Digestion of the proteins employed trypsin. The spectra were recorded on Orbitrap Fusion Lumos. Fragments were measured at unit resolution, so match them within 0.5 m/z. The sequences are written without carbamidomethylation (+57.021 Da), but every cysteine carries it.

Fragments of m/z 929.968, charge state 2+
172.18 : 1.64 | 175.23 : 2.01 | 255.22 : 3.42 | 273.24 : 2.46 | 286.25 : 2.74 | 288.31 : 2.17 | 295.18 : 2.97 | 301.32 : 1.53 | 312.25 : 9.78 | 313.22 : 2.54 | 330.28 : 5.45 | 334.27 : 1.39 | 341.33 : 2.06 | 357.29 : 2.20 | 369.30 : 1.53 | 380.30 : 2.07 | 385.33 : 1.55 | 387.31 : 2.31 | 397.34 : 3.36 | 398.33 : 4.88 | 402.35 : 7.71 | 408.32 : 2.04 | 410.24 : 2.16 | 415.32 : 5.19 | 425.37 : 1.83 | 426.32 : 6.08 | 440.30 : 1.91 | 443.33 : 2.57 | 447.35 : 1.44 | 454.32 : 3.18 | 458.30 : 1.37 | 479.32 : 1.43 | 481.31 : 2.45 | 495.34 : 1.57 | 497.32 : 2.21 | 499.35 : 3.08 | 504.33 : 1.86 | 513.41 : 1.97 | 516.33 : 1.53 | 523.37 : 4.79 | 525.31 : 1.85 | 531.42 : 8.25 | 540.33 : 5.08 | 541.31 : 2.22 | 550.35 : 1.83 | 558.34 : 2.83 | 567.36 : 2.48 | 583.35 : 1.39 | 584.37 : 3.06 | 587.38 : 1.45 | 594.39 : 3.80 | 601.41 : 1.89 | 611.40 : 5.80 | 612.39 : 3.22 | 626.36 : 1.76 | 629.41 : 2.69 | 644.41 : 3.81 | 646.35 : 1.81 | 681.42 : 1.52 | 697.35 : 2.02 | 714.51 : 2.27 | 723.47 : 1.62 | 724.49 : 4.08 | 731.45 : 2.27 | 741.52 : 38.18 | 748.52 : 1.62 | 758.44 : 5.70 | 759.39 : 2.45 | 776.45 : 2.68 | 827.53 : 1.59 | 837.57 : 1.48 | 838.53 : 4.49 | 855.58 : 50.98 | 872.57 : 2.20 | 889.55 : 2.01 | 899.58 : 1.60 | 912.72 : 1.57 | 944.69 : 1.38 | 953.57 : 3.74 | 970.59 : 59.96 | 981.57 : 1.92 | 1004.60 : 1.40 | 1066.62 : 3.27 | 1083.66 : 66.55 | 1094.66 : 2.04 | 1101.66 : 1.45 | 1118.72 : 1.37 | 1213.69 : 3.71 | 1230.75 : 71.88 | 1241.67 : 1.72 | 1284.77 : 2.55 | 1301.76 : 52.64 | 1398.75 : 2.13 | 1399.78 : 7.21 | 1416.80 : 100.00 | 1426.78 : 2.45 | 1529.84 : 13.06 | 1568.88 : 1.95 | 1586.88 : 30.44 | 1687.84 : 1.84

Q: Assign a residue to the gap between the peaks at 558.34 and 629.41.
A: The gap amounts to 71.07; the matching residue is alanine (A) at residue mass 71.04.

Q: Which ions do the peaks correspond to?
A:
m/z 175.23: y1 +R
m/z 288.31: y2 +L
m/z 402.35: y3 +N
m/z 531.42: y4 +E
m/z 644.41: y5 +I
m/z 741.52: y6 +P
m/z 855.58: y7 +N
m/z 970.59: y8 +D
m/z 1083.66: y9 +I
m/z 1230.75: y10 +F
m/z 1301.76: y11 +A
m/z 1416.80: y12 +D
m/z 1529.84: y13 +I
m/z 1586.88: y14 +G
m/z 273.24: b3 +NGT
m/z 330.28: b4 +G
m/z 443.33: b5 +I
m/z 558.34: b6 +D
m/z 629.41: b7 +A
m/z 776.45: b8 +F
m/z 889.55: b9 +I
m/z 1004.60: b10 +D
m/z 724.49: y6-NH3
m/z 838.53: y7-NH3
m/z 953.57: y8-NH3
m/z 1066.62: y9-NH3
m/z 1213.69: y10-NH3
m/z 1284.77: y11-NH3
m/z 1398.75: y12-H2O
m/z 1399.78: y12-NH3
m/z 255.22: b3-H2O
m/z 312.25: b4-H2O
m/z 426.32: b5-NH3
m/z 540.33: b6-H2O
m/z 611.40: b7-H2O
m/z 758.44: b8-H2O
m/z 872.57: b9-NH3
m/z 415.32: a5

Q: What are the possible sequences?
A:
- NGTGIDAFIDNPIENLR - high